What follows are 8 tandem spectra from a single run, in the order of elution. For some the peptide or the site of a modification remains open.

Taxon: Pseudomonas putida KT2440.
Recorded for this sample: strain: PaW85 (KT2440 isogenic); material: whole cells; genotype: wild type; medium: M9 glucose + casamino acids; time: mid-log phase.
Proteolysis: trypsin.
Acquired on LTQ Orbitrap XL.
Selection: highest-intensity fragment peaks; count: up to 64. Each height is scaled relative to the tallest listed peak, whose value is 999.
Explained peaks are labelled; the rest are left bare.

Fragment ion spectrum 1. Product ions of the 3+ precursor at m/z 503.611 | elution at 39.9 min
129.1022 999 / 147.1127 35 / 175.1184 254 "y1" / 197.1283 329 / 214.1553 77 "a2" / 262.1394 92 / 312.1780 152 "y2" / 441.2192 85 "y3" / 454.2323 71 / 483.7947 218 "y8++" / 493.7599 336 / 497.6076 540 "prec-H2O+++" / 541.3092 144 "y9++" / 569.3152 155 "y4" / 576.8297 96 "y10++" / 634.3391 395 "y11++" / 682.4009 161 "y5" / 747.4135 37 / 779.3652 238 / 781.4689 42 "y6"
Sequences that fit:
* QLDADGKVIKEHR 50%
* QLDADGKVLKEHR 50%

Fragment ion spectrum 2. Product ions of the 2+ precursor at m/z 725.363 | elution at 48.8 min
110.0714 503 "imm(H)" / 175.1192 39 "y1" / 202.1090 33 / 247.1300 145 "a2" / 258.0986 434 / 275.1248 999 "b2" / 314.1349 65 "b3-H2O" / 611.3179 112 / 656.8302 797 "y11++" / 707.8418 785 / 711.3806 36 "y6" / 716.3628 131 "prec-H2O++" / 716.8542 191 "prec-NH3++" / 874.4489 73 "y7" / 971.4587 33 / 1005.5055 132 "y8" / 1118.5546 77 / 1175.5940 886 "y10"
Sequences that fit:
* HHGLMYHTIGQR 99%
Modified residues: none | Monoisotopic mass: 1448.7095 Da | Share of listed intensity explained: 73% | Protein's organism: Pseudomonas putida

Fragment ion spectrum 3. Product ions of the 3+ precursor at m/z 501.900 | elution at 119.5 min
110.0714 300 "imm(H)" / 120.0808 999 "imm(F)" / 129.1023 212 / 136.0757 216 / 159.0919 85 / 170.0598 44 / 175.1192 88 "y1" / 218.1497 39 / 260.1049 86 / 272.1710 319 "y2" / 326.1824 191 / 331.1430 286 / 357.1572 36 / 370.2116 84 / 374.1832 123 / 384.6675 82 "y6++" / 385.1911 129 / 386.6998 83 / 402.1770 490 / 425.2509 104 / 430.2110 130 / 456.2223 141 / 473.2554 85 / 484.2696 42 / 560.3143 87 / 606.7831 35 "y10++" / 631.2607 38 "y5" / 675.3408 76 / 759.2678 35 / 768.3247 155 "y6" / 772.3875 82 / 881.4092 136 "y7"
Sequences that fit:
* SGFTMVLHDDEPR 99%
Modified residues: none | Monoisotopic mass: 1502.6824 Da | Share of listed intensity explained: 43% | Protein's organism: Pseudomonas putida

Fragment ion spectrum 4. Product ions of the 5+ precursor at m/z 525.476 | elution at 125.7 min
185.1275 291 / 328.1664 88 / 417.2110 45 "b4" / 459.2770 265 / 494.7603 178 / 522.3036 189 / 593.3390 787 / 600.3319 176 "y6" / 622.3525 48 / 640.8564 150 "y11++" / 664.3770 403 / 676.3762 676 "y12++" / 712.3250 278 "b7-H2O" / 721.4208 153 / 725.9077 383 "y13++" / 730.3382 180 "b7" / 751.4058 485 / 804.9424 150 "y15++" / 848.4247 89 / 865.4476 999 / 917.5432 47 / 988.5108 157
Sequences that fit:
* APTFPESVADGTVATWHKKPGEAVK 90%
Modified residues: none | Monoisotopic mass: 2622.3442 Da | Share of listed intensity explained: 33% | Protein's organism: Pseudomonas putida

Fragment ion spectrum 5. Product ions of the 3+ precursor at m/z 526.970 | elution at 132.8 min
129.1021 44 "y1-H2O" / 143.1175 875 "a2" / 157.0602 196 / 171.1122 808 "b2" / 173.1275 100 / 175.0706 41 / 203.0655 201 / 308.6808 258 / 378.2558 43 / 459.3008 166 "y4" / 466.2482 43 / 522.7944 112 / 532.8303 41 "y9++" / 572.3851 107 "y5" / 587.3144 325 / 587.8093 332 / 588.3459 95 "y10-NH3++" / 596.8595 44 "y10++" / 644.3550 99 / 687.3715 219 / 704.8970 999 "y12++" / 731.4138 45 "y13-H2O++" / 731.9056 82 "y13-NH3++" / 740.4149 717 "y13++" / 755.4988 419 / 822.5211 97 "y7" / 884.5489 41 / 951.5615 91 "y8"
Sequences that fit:
* VASEQLEHLLGVRK 99%
Modified residues: none | Monoisotopic mass: 1577.8889 Da | Share of listed intensity explained: 63% | Protein's organism: Pseudomonas putida

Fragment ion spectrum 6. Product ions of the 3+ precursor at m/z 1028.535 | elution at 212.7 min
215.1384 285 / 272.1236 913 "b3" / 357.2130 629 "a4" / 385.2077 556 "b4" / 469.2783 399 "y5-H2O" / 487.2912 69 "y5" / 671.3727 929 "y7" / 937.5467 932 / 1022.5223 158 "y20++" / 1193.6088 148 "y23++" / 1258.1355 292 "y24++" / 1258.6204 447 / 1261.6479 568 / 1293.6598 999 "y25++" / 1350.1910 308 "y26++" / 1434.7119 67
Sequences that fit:
* VGDIIAEDQVVADVMTDKATVEIPSPVSGK 90%
Modified residues: none | Monoisotopic mass: 3082.5744 Da | Share of listed intensity explained: 70%

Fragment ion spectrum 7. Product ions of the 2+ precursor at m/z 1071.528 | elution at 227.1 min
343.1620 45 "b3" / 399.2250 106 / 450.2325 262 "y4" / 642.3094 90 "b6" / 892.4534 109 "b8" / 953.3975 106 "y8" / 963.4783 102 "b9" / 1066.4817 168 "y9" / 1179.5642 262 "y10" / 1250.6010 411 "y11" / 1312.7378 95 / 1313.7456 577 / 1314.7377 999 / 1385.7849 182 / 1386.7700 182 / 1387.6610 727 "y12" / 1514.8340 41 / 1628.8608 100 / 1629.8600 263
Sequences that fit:
* VQDLDAIHALLEQMDSSTR 90%
Modified residues: none | Monoisotopic mass: 2141.0423 Da | Share of listed intensity explained: 47% | Protein's organism: Pseudomonas putida

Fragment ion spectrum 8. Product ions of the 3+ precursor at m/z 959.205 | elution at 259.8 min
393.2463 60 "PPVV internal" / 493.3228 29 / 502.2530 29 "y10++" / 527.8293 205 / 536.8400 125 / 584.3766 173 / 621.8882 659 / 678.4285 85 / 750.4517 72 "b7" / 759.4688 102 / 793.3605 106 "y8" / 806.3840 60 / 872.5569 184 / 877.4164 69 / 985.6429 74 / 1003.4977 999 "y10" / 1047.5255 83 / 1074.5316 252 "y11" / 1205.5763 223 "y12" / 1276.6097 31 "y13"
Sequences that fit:
* MLPPVVIGPVIISIGLAMAPIAANMAMGK 60%